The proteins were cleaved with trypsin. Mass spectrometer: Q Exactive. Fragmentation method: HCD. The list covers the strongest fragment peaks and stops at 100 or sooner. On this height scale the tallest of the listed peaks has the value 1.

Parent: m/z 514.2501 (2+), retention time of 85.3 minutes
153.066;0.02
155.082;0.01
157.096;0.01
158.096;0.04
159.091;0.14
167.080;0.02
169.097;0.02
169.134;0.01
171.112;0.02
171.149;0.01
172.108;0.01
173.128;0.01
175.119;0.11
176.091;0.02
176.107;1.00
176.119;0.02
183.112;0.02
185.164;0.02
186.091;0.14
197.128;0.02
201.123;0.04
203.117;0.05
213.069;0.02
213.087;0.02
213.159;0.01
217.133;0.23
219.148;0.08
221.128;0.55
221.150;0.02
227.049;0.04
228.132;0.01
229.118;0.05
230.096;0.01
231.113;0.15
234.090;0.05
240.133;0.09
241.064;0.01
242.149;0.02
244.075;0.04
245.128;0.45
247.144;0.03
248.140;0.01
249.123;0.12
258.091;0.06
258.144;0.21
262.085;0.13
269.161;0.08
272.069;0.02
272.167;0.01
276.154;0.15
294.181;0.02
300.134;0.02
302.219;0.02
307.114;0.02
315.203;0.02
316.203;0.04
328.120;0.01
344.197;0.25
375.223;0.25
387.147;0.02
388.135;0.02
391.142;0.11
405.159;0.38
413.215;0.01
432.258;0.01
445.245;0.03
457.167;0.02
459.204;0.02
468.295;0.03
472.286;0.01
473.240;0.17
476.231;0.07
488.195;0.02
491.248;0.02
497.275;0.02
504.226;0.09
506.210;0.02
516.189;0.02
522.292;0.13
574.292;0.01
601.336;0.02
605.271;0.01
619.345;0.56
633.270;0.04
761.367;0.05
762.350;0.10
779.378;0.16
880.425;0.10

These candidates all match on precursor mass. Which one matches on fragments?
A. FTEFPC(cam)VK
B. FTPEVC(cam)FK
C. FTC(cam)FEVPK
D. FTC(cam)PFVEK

Option D. b and y ions matched in the spectrum: 3 for A, 5 for B, 5 for C and 8 for D.

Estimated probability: 99%
Labelled peaks:
* 221.13 = a(2)
* 231.11 = b(2)-H2O
* 249.12 = b(2)
* 258.14 = y(2)-H2O
* 276.15 = y(2)
* 344.20 = internal PFV
* 375.22 = y(3)
* 391.14 = b(3)-H2O
* 405.16 = internal C(cam)PF
* 473.24 = internal PFVE
* 488.20 = b(4)-H2O
* 504.23 = internal C(cam)PFV
* 506.21 = b(4)
* 522.29 = y(4)
* 601.34 = y(5)-H2O
* 619.35 = y(5)
* 761.37 = y(6)-H2O
* 762.35 = y(6)-NH3
* 779.38 = y(6)
* 880.43 = y(7)